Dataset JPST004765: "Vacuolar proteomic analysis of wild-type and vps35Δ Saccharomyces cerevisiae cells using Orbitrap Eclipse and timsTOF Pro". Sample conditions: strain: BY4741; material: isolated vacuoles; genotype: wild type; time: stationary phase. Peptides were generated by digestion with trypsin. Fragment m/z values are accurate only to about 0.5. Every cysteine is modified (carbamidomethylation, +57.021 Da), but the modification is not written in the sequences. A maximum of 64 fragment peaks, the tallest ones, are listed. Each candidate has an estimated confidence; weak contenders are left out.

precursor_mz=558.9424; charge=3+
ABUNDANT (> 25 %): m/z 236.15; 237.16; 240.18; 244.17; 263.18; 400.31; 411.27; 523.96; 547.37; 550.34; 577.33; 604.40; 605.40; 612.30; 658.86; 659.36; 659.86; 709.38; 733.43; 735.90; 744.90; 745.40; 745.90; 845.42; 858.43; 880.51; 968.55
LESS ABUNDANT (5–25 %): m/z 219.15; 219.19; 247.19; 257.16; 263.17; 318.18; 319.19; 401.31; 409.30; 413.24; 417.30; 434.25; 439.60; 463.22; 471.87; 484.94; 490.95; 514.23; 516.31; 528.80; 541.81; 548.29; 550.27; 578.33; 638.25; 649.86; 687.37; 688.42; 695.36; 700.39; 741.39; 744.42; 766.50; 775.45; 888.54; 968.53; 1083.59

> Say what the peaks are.
ion	m/z
y3 +PKR	400.31
y4 +F	547.37
y5 +G	604.40
y6 +E	733.43
y7 +F	880.51
y9²⁺ +DS	541.81
y10²⁺ +A	577.33
y11²⁺ +Y	658.86
y12²⁺ +T	709.38
y13²⁺ +A	744.90
b9²⁺	471.87
b12²⁺ +EGF	638.25
b3-H2O	240.18
y3+i	401.31
y5+i	605.40

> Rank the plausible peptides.
* SVATYADSFEGFPKR (confidence 99%)

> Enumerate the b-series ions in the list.
b9 and b12.

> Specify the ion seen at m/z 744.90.
The identity of the m/z 744.90 peak is y13²⁺: the last 13 residues (ATYADSFEGFPKR), charge 2+.

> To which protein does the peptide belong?
Aminopeptidase Y (APE3, P37302), residues 496 to 510.